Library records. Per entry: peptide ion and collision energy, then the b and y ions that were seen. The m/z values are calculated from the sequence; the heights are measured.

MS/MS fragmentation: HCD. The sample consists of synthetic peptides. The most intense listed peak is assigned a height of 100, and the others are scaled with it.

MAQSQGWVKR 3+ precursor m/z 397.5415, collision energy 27
175.119	30	y1
201.645	2	y3++
203.085	21	b2
294.684	1	y4++
303.214	19	y2
323.195	9	y5++
331.143	3	b3
387.224	7	y6++
402.282	30	y3
430.741	51	y7++
494.770	31	y8++
530.288	100	y9++
588.362	13	y4
645.383	56	y5
773.442	23	y6
860.474	64	y7

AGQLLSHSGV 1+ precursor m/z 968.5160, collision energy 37
118.086	1	y1
129.066	14	b2
257.124	100	b3
262.140	3	y3
370.208	28	b4
399.199	33	y4
483.293	4	b5
486.231	18	y5
570.325	2	b6
599.315	4	y6
707.383	4	b7
712.399	2	y7
794.416	3	b8
851.437	2	b9

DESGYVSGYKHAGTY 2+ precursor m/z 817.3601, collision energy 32
182.081	14	y1
245.077	98	b2
283.129	14	y2
332.109	21	b3
340.150	2	y3
389.130	42	b4
492.233	11	y9++
541.767	11	y10++
548.246	81	y5
552.194	36	b5
612.270	3	b11++
647.789	4	b12++
651.262	8	b6
651.809	13	y12++
676.341	26	y6
695.325	15	y13++
726.823	3	b14++
738.294	2	b7
759.847	3	y14++
839.405	10	y7
896.426	35	y8
958.379	1	b9
983.458	100	y9
1082.526	46	y10
1223.533	1	b11
1245.590	8	y11
1294.570	2	b12
1302.611	9	y12
1389.643	6	y13

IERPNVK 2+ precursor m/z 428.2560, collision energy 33
147.113	45	y1
243.134	9	b2
246.181	8	y2
305.669	12	b5++
307.193	7	y5++
355.203	2	b6++
360.224	2	y3
371.714	5	y6++
399.235	22	b3
457.277	12	y4
496.288	1	b4
610.331	100	b5
613.378	21	y5
709.399	24	b6
742.421	55	y6

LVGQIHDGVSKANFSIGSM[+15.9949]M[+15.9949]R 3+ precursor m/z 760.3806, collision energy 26
213.160	45	b2
398.240	27	b4
511.324	18	b5
567.817	9	b11++
603.336	27	b12++
613.243	73	y5
648.383	9	b6
660.357	27	b13++
680.821	9	y12++
726.327	27	y6
733.891	36	b14++
758.866	27	y14++
763.410	18	b7
777.407	18	b15++
813.359	64	y7
816.379	36	y15++
833.949	18	b16++
884.909	100	y16++
919.500	27	b9
941.451	36	y17++
960.428	27	y8
1006.532	9	b10
1033.991	73	y19++
1074.471	27	y9
1145.508	18	y10

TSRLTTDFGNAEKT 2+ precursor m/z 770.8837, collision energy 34
120.066	2	y1
189.087	3	b2
248.160	53	y2
345.188	14	b3
377.203	8	y3
388.201	4	b7++
448.240	8	y4
458.272	6	b4
461.735	4	b8++
490.246	5	b9++
547.267	9	b10++
559.320	9	b5
562.283	3	y5
582.786	20	b11++
619.305	4	y6
647.307	2	b12++
660.367	9	b6
711.355	5	b13++
720.360	10	y13++
766.373	11	y7
775.394	100	b7
881.400	1	y8
922.463	17	b8
979.484	33	b9
982.448	2	y9
1083.495	2	y10
1093.527	43	b10
1164.564	29	b11
1196.579	2	y11
1293.607	67	b12

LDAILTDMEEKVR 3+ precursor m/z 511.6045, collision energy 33
175.119	19	y1
229.118	86	b2
274.187	9	y2
300.155	75	b3
396.208	19	y6++
402.282	13	y3
413.239	9	b4
453.721	23	y7++
504.245	69	y8++
531.325	20	y4
560.787	100	y9++
617.329	23	y10++
652.848	29	y11++
660.367	29	y5
791.408	32	y6
906.435	51	y7
1007.483	68	y8
1120.567	36	y9
1233.651	2	y10

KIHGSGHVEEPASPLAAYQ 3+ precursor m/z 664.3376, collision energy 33
147.076	100	y1
242.186	1	b2
310.140	56	y2
379.245	4	b3
381.177	4	y3
408.727	2	b8++
452.214	2	y4
473.249	6	b9++
537.770	16	b10++
586.296	7	b11++
621.815	14	b12++
662.351	3	y6
665.331	79	b13++
713.857	14	b14++
717.379	4	b7
749.383	1	y7
770.399	25	b15++
805.918	22	b16++
816.448	5	b8
841.436	15	b17++
945.490	5	b9
1074.533	12	b10
1242.623	2	b12
1329.655	4	b13

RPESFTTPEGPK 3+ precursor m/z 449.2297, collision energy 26
147.113	8	y1
244.166	5	y2
254.161	7	b2
264.145	25	y5++
301.187	17	y3
314.669	2	y6++
359.680	6	b6++
365.193	7	y7++
383.204	9	b3
430.230	8	y4
470.236	37	b4
527.282	100	y5
617.304	37	b5
628.330	29	y6
718.352	14	b6
729.378	29	y7
819.400	6	b7